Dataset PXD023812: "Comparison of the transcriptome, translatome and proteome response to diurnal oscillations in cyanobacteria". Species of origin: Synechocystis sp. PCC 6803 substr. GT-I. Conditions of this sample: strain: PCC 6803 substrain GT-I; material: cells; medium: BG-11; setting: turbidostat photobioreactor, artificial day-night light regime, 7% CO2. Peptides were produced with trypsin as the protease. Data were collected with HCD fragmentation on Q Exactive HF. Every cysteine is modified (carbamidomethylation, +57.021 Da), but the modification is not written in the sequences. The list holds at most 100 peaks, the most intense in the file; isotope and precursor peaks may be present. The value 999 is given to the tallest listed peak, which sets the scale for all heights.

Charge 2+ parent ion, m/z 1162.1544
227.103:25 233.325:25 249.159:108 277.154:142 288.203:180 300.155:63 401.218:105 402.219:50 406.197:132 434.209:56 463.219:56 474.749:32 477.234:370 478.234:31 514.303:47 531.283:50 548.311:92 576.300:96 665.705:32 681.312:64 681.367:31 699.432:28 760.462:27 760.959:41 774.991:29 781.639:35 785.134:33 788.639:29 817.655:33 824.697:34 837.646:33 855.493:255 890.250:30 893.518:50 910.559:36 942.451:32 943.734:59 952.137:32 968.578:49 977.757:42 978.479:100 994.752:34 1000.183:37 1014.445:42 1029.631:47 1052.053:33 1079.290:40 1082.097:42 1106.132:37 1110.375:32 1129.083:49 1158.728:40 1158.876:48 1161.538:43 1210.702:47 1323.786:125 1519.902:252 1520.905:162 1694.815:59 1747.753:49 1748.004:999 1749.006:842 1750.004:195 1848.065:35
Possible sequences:
- YIEAVPMPVLEILPLIEDIR (0.99)
Formula: C109H179N23O30S; Calculated mass: 2322.2909 Da; Mass error: +1.4 ppm; Intensity explained: 69%; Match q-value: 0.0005; From protein: Light-independent protochlorophyllide reductase iron-sulfur ATP-binding protein (chlL, P28373); Residues: 193-212; Neutral mass: 2322.294 Da
Ion assignments: a2 (249.159); b2 (277.154); y2 (288.203); internal-EAV (300.155); b3 (406.197); b4 (477.234); b4 isotope (478.234); a5 (548.311); b5 (576.300); y13 2+ (760.462); y13 2+ isotope (760.959); y7 (855.493); y8 (968.578); y10 (1210.702); y11 (1323.786); y13 (1519.902); y13 isotope (1520.905); y15 (1748.004); y15 isotope (1749.006); y15 2nd isotope (1750.004)